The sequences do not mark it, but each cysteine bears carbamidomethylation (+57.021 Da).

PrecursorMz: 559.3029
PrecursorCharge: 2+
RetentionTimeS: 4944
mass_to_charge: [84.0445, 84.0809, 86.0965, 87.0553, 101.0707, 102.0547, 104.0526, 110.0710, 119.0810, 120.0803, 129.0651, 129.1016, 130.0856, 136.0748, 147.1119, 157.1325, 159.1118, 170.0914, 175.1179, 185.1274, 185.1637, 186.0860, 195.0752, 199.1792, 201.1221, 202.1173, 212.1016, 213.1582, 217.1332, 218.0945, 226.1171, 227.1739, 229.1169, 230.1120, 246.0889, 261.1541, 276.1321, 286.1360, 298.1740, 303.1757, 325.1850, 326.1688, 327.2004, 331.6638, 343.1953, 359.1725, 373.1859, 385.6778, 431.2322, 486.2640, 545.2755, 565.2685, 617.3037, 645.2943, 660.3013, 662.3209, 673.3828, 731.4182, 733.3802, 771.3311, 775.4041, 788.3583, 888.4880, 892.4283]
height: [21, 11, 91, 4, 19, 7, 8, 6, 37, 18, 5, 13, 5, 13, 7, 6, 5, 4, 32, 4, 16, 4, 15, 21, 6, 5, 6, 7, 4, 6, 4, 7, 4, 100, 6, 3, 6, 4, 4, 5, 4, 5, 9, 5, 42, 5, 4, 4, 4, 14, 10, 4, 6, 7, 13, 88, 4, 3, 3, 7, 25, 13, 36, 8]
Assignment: TQLLPFQDR
How sure: 0.99
Modified residues: none; Chemical formula: C50H80N14O15; Theoretical neutral mass: 1116.5928 Da; Precursor error: -1.4 ppm; Intensity explained: 64%; Bonds covered: 5 of 8; Protein match: Proteasome inhibitor PI31 subunit (psmf1, A0A671WCL8); Residues: 136-144; Organism: Sparus aurata; Observed mass: 1116.591 Da; Order not fixed by the main ion series: T1-Q2, F6-D8
Fragment assignments: {"imm(Q-NH3)": 84.0445, "imm(L/I)": 86.0965, "imm(Q)": 101.0707, "imm(F)": 120.0803, "y1": 175.1179, "internal LL-CO": 199.1792, "a2": 202.1173, "b2-H2O": 212.1016, "internal LL": 227.1739, "b2": 230.1120, "internal FQ": 276.1321, "b3-H2O": 325.1850, "b3-NH3": 326.1688, "y5²⁺": 331.6638, "b3": 343.1953, "internal PFQ": 373.1859, "internal LPFQ": 486.2640, "y4": 565.2685, "y5-NH3": 645.2943, "y5": 662.3209, "y6": 775.4041, "y7": 888.4880}
Apparently also in the isolation window: LVNMLESVQDNQQR (3+, m/z 558.61): b2 213.1582, y2 303.1757, b3 327.2004, y3 431.2322, y4 545.2755, y5 660.3013, y6 788.3583

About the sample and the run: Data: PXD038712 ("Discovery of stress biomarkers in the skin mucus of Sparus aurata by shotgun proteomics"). The sample is from Sparus aurata. Experimental condition: material: skin mucus; treatment: hypoxia. Proteins were cut into peptides with trypsin. The spectra were recorded on Q Exactive.